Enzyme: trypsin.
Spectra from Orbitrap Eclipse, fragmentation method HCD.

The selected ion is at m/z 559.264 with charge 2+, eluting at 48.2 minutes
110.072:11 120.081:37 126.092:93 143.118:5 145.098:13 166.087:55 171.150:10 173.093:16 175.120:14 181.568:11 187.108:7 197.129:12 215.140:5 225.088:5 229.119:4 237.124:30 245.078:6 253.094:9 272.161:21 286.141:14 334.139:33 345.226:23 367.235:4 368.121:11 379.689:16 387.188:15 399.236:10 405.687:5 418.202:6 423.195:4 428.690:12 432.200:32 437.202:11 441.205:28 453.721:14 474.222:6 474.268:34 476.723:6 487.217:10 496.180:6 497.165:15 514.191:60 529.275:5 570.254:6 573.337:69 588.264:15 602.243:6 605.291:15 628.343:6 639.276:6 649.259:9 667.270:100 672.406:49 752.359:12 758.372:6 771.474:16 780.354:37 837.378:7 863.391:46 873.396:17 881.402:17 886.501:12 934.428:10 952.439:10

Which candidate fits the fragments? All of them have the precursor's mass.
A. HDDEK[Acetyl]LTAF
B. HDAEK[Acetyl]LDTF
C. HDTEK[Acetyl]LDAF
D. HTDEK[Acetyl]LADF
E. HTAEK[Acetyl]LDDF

HDDEK[Acetyl]LTAF, choice A. b and y ions with a match: 12 for A, 4 for B, 7 for C, 3 for D and 3 for E.

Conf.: confident, 99%
Peak assignments: immonium H at 110.07, immonium F at 120.08, immonium K(ac)-NH3 at 126.09, immonium K(ac) at 143.12, internal TA-CO at 145.10, y1 at 166.09, internal TA at 173.09, internal LT-H2O at 197.13, internal LT at 215.14, y2 at 237.12, internal DE at 245.08, b2 at 253.09, b5²⁺ at 334.14, b3 at 368.12, b7-H2O²⁺ at 432.20, b7²⁺ at 441.21, b8²⁺ at 476.72, b4 at 497.17, a5 at 639.28, b5-H2O at 649.26, b5 at 667.27, a6 at 752.36, b6 at 780.35, b7-H2O at 863.39, b7 at 881.40, b8-H2O at 934.43, b8 at 952.44